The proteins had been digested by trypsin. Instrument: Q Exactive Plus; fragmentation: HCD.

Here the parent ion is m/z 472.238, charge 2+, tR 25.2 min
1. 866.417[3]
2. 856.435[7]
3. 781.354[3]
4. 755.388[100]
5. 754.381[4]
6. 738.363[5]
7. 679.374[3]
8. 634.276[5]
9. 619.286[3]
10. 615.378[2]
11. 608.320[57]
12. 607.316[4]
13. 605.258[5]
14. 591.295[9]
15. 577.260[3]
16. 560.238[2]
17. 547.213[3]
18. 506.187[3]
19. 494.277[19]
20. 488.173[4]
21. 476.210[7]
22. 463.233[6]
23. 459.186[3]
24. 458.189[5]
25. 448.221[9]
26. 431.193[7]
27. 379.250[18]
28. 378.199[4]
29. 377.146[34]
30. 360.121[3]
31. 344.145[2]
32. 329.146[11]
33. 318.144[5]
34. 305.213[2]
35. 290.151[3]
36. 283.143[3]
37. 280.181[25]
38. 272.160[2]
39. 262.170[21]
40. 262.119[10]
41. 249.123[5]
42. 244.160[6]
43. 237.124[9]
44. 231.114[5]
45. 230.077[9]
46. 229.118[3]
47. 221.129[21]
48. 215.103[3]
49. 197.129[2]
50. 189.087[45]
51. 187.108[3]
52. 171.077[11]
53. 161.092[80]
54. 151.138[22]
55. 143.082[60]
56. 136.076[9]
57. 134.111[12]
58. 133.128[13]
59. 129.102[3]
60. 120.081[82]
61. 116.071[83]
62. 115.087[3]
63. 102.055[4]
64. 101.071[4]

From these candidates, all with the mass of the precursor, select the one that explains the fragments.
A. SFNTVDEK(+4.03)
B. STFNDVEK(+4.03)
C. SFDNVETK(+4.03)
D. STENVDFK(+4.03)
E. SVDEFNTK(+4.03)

Answer: B

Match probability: 99%
Peak labels: 151.138 y1+, 280.181 y2+, 379.250 y3+, 494.277 y4+, 608.320 y5+, 755.388 y6+, 378.199 y6++, 856.435 y7+, 189.087 b2+, 133.128 y1-H2O+, 134.111 y1-NH3+, 262.170 y2-H2O+, 591.295 y5-NH3+, 738.363 y6-NH3+, 171.077 b2-H2O+, 318.144 b3-H2O+, 547.213 b5-H2O+, 161.092 a2+, 463.233 precursor-H2O++, 187.108 DV-CO internal, 215.103 DV internal, 221.129 TF-CO internal, 229.118 VE internal, 230.077 ND internal, 231.114 TF-H2O internal, 249.123 TF internal, 262.119 FN internal, 329.146 NDV internal, 344.145 DVE internal, 377.146 FND internal, 458.189 NDVE internal, 102.055 immonium E, 120.081 immonium F